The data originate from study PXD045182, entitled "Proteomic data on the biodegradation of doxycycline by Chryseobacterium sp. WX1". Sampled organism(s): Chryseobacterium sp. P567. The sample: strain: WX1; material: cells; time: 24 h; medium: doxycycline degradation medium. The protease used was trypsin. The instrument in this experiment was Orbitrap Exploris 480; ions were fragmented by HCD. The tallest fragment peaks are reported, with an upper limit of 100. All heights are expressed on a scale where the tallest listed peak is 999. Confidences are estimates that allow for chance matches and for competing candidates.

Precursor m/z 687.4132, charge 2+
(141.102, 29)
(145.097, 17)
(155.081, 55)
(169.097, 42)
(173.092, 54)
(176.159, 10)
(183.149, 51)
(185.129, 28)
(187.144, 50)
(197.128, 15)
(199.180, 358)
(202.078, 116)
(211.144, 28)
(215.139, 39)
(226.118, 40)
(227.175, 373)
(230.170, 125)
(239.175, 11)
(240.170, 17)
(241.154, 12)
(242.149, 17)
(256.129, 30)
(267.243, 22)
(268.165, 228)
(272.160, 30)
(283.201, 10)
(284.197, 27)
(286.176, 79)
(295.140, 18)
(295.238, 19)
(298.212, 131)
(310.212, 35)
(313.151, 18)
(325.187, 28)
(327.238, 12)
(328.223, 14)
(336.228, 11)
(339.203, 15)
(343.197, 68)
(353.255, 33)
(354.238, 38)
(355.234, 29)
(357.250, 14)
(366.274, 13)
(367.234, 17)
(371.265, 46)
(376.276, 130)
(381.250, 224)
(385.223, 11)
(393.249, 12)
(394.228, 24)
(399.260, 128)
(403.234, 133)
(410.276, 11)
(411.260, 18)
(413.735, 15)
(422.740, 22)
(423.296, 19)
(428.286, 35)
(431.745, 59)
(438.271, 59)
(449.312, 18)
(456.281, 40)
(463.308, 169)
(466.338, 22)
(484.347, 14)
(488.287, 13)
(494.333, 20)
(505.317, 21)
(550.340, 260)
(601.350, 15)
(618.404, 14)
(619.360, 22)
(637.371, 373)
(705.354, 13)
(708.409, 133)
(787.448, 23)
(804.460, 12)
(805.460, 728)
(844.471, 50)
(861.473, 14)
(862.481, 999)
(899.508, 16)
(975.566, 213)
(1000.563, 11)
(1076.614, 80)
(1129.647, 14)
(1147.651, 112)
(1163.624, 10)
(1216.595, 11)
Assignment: IIATLGPASSSK[TMT6plex] 0.99
PTMs: a TMT 6/10/11-plex tag on K12
Molecular formula: C58[13C]4H109N14[15N]O19
Bond coverage: 10 of 11
Neutral mass: 1372.812 Da
Matched peaks:
internal PA-CO	141.102
internal AT-CO	145.097
internal GP	155.081
internal PA	169.097
internal AT	173.092
internal IA	185.129
internal TL-CO	187.144
internal TL-H2O	197.128
a2	199.180
internal TL	215.139
internal GPA	226.118
b2	227.175
intact tag	230.170
internal PAS	256.129
internal LGP	268.165
internal TLG	272.160
internal IAT	286.176
b3	298.212
internal GPAS	313.151
internal LGPA	339.203
internal ATLG	343.197
a4	371.265
y1	376.276
b4-H2O	381.250
y6-H2O^2+	394.228
b4	399.260
y6^2+	403.234
y7-H2O^2+	422.740
y7^2+	431.745
y2	463.308
y8^2+	488.287
b5-H2O	494.333
y3	550.340
y4-H2O	619.360
y4	637.371
y5	708.409
y6-H2O	787.448
y6	805.460
y7-H2O	844.471
y7	862.481
y8	975.566
y9	1076.614
y10-H2O	1129.647
y10	1147.651